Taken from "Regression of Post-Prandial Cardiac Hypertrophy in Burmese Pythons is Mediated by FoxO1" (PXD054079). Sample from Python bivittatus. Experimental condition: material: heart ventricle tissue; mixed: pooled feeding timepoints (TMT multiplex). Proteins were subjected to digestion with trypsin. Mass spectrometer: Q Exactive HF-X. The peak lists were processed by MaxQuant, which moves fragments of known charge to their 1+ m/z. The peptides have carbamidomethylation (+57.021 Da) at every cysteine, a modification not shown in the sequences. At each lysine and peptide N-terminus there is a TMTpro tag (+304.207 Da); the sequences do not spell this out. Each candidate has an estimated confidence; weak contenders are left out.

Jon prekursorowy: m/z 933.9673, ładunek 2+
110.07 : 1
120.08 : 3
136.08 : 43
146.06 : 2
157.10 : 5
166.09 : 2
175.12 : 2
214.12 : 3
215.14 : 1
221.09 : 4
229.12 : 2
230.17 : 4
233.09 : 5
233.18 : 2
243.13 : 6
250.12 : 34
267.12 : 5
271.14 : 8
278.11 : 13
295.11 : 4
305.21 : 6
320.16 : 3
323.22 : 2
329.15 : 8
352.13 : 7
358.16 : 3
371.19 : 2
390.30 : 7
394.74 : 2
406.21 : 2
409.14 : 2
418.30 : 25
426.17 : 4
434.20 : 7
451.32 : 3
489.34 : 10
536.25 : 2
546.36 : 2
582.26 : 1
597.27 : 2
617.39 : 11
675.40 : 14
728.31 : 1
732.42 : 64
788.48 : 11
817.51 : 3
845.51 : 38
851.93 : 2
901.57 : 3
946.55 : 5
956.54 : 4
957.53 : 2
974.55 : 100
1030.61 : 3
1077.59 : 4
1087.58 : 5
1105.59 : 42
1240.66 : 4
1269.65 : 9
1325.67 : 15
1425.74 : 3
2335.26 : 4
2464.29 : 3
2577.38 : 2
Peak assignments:
* 166.09 = y1
* 329.15 = y2
* 418.30 = b1
* 489.34 = b2
* 617.39 = b3
* 732.42 = b4
* 845.51 = b5
* 974.55 = b6
* 1105.59 = b7
* 1325.67 = b9
* 426.17 = y3-NH3
* 582.26 = y5-NH3
* 956.54 = b6-H2O
* 957.53 = b6-NH3
* 1087.58 = b7-H2O
* 390.30 = a1
* 817.51 = a5
* 946.55 = a6
* 1077.59 = a7
* 157.10 = int. GV
* 214.12 = int. VN
* 215.14 = int. LE-CO
* 221.09 = int. YG
* 229.12 = int. DL
* 243.13 = int. LE
* 250.12 = int. NY-CO
* 267.12 = int. MY-CO
* 271.14 = int. GVN
* 278.11 = int. NY
* 295.11 = int. MY
* 320.16 = int. YGV
* 352.13 = int. MYG
* 358.16 = int. DLE
* 434.20 = int. YGVN
* 120.08 = imm(F)
* 136.08 = imm(Y)
* 305.21 = whole tag
Sequences that fit:
1. IAQDLEMYGVNYF	high
Modifications: only the fixed ones; Theoretical neutral mass: 1865.9194 Da; Error: +0.3 ppm; Explained intensity: 85%; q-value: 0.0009; Cleavage: one end was not made by the enzyme; Order not fixed by the main ion series: Y8-G9, V10-N11